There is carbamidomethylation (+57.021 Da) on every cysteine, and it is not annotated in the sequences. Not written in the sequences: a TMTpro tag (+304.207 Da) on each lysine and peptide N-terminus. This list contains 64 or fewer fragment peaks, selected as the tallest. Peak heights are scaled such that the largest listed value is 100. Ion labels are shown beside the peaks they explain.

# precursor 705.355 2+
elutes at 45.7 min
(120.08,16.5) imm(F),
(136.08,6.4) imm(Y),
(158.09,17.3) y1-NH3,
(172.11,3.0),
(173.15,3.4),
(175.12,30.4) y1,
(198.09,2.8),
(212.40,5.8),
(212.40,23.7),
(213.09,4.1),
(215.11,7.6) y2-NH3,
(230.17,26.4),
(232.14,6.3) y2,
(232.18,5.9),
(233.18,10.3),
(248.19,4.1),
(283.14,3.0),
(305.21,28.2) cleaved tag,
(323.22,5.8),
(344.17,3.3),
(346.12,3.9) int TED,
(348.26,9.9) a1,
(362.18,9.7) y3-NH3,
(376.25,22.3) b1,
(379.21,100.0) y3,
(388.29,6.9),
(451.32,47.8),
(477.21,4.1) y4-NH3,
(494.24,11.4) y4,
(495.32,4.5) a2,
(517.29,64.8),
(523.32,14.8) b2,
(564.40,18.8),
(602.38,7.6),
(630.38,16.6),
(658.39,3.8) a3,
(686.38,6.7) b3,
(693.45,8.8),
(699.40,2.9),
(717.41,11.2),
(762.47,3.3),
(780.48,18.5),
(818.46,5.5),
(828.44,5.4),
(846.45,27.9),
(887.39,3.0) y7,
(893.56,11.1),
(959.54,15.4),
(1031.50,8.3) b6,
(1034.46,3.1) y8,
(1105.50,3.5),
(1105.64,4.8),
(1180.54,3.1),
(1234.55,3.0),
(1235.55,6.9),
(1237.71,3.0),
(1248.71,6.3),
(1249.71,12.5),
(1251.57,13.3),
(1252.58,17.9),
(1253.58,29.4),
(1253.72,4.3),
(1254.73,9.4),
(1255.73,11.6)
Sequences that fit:
1. AFYTEDFGR | 99%
Modified residues: only the fixed ones
Chemical formula: C59[13C]7H93N13[15N]2O19
Cleavages seen: 7 of 8
Measured neutral mass: 1408.695 Da

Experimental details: Organism: Rattus norvegicus. Sample conditions: material: whole brain. Proteins were cut into peptides with trypsin. Setup: Orbitrap Fusion, HCD.